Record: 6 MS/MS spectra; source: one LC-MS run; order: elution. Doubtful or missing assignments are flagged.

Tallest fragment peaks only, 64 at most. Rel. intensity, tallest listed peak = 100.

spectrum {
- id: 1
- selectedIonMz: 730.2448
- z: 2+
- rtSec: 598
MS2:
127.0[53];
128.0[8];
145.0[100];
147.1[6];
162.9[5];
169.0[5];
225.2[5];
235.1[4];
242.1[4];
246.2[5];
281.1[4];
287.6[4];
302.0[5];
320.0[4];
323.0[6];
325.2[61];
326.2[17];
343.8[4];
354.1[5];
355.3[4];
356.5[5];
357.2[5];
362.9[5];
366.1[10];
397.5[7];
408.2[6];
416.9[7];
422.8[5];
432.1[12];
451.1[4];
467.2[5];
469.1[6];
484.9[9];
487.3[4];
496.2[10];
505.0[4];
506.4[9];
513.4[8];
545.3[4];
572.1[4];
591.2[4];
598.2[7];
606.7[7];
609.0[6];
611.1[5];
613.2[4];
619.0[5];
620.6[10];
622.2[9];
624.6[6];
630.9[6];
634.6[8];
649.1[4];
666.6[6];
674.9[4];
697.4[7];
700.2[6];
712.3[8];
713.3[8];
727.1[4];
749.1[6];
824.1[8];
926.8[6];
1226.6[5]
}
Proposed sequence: unidentified

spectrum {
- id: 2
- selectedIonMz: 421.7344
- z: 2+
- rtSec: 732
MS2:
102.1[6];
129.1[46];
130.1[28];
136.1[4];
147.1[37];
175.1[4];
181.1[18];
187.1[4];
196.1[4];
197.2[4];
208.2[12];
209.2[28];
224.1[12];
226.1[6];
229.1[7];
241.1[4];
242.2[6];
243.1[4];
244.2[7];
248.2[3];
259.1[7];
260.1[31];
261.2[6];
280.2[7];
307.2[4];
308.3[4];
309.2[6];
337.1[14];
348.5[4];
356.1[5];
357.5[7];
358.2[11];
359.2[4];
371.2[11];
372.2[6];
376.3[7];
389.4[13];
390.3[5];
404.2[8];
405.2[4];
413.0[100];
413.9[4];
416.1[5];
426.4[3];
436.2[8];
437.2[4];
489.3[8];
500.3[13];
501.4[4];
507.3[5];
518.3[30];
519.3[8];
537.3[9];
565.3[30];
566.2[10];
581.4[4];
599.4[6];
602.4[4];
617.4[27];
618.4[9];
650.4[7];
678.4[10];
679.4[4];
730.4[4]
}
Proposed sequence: QPVEELK
Assignment confidence: secure, 98%
Alternative assignments: none found
Elemental formula: C37H63N9O13
Monoisotopic mass: 841.4545 Da
Explained intensity: 62%
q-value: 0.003
Source protein: Trigger factor (tig, B8I8F4)
Annotated peaks:
147.1 y1 +K
260.1 y2 +L
389.4 y3 +E
518.3 y4 +E
617.4 y5 +V
358.2 y6(2+) +P
226.1 b2 +QP
129.1 y1-18
242.2 y2-18
371.2 y3-18
500.3 y4-18
599.4 y5-18
208.2 b2-18
209.2 b2-17
307.2 b3-18
308.3 b3-17
436.2 b4-18
565.3 b5-18
678.4 b6-18
413.0 p-18(2+)
519.3 y4 iso1
618.4 y5 iso1

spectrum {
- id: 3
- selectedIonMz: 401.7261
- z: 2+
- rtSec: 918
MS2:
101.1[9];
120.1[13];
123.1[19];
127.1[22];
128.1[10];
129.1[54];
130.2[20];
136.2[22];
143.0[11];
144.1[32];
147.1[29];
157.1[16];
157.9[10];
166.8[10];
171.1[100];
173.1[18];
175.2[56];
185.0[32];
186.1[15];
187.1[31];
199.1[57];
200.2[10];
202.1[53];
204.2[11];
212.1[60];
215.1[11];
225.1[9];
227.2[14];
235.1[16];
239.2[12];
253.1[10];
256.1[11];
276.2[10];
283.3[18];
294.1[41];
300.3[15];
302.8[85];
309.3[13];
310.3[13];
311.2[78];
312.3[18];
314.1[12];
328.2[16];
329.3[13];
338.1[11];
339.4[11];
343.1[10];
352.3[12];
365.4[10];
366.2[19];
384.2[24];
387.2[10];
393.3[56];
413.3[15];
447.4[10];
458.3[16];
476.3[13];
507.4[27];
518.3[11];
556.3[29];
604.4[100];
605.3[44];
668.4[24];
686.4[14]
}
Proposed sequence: unassigned

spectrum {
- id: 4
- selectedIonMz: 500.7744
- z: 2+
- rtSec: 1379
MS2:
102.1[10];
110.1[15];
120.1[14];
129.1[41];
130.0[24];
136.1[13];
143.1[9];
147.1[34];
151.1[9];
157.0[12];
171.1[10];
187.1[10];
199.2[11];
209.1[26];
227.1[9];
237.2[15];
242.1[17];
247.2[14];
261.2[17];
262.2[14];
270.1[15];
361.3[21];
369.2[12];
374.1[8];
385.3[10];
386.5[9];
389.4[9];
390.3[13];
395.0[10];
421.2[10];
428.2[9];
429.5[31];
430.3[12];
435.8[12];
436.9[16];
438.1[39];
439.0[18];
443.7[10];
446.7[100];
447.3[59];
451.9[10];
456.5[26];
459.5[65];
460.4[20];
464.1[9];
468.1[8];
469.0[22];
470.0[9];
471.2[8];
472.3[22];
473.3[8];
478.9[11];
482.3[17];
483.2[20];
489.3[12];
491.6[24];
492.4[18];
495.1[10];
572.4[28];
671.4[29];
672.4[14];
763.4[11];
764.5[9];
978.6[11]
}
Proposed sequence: unassigned

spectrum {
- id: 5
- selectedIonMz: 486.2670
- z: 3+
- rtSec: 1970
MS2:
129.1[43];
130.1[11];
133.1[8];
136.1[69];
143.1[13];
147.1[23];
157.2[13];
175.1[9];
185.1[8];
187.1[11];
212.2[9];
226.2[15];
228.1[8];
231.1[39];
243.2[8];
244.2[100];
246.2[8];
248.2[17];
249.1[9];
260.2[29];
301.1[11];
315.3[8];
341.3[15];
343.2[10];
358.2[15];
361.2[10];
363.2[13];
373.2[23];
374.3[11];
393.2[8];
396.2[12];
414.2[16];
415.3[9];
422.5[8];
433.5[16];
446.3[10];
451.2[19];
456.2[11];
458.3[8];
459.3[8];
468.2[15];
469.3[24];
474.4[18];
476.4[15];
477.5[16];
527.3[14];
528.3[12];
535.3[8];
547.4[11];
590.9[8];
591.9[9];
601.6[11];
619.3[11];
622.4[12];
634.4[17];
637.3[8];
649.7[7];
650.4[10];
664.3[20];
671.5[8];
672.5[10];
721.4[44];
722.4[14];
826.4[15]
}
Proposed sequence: unassigned

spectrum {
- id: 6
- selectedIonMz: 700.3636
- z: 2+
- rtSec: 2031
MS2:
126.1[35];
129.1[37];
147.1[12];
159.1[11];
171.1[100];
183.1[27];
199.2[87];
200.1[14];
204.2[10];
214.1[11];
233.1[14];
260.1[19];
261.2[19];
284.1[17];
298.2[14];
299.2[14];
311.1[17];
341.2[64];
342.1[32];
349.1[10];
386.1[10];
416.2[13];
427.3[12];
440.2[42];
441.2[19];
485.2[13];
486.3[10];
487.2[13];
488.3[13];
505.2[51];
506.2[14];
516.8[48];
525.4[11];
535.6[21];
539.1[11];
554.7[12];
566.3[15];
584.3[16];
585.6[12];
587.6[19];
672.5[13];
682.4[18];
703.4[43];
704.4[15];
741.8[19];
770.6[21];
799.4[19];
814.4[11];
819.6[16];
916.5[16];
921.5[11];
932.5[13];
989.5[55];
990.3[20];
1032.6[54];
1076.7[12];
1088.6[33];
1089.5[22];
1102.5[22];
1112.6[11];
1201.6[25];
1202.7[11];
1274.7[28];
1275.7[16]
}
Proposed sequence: none found

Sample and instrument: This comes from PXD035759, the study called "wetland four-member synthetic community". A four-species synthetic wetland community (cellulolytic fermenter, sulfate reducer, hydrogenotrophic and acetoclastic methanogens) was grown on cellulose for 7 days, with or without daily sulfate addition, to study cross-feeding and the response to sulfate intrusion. Digestion enzyme: trypsin. The mass spectrometer used was LTQ Orbitrap Elite, with HCD as the fragmentation method. Fragment masses are of low resolution, good to about 0.5 m/z.